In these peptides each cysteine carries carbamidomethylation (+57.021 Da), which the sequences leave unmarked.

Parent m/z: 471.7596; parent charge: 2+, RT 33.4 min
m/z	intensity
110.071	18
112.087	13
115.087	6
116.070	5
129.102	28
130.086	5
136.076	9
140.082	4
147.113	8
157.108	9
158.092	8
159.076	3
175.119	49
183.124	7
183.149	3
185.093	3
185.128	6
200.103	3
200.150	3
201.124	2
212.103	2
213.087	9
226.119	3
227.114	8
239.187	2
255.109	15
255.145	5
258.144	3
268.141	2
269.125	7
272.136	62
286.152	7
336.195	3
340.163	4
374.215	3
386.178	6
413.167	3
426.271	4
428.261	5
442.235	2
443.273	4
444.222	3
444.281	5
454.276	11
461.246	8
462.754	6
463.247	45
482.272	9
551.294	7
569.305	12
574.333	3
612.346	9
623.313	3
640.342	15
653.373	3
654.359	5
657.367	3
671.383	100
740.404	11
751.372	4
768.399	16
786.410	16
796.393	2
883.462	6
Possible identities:
1. RDPLSAQR, probability 99%
PTMs: none; Chemical formula: C38H67N15O13; Calculated mass: 941.5043 Da; Mass error: +0.4 ppm; Intensity explained: 73%; Order taken from the database: none
Annotation:
671.38 y6
272.14 b2
175.12 y1
463.25 precursor-NH3(2+)
768.40 b7
786.41 y7
640.34 b6
255.11 b2-NH3
112.09 imm. R-NH3
569.31 b5
454.28 a4
740.40 a7
157.11 y1-H2O
213.09 internal DP
612.35 a6
482.27 b4
158.09 y1-NH3
461.25 y4
551.29 b5-H2O
286.15 y2-NH3
462.75 precursor-H2O(2+)
654.36 y6-NH3
751.37 b7-NH3
653.37 y6-H2O
444.22 y4-NH3
336.20 y6(2+)
574.33 y5
200.10 internal AQ
185.09 internal DP-CO
623.31 b6-NH3
159.08 internal SA
374.22 y3
201.12 internal LS

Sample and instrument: Proteolysis was carried out with trypsin. The fragmentation method was HCD, and the measurements were made on Orbitrap Exploris 480.